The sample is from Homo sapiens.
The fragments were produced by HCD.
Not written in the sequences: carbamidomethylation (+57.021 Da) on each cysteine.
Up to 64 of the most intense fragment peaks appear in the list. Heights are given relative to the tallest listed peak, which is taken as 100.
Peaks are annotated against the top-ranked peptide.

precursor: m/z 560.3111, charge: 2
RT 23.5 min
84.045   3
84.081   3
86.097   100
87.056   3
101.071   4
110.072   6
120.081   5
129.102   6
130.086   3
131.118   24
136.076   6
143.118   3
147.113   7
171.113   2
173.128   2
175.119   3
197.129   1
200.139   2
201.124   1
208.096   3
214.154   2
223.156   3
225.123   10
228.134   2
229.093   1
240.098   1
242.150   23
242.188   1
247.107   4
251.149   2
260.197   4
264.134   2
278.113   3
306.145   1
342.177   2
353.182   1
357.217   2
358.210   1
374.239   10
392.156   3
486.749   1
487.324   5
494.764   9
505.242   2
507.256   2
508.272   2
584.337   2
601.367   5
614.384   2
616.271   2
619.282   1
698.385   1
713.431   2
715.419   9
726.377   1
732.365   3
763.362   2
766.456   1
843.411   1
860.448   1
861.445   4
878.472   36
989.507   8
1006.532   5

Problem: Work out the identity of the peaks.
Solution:
m/z 84.045: imm. Q-NH3
m/z 84.081: imm. K-NH3
m/z 86.097: imm. L/I
m/z 87.056: imm. N
m/z 101.071: imm. Q
m/z 129.102: y(1)-H2O
m/z 130.086: y(1)-NH3
m/z 136.076: imm. Y
m/z 147.113: y(1)
m/z 200.139: internal-NL-CO
m/z 214.154: a(2)
m/z 225.123: b(2)-NH3
m/z 228.134: internal-NL
m/z 229.093: internal-NN
m/z 242.150: b(2)
m/z 242.188: y(2)-H2O
m/z 260.197: y(2)
m/z 278.113: internal-YN
m/z 342.177: internal-NNL
m/z 357.217: y(3)-NH3
m/z 358.210: y(6)++
m/z 374.239: y(3)
m/z 392.156: internal-YNN
m/z 487.324: y(4)
m/z 505.242: internal-YNNL
m/z 584.337: y(5)-NH3
m/z 601.367: y(5)
m/z 616.271: b(5)-NH3
m/z 698.385: y(6)-NH3
m/z 861.445: y(7)-NH3
m/z 878.472: y(7)
m/z 989.507: y(8)-NH3
m/z 1006.532: y(8)

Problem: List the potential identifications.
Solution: IQYNNLNLK
Est. probability: 0.99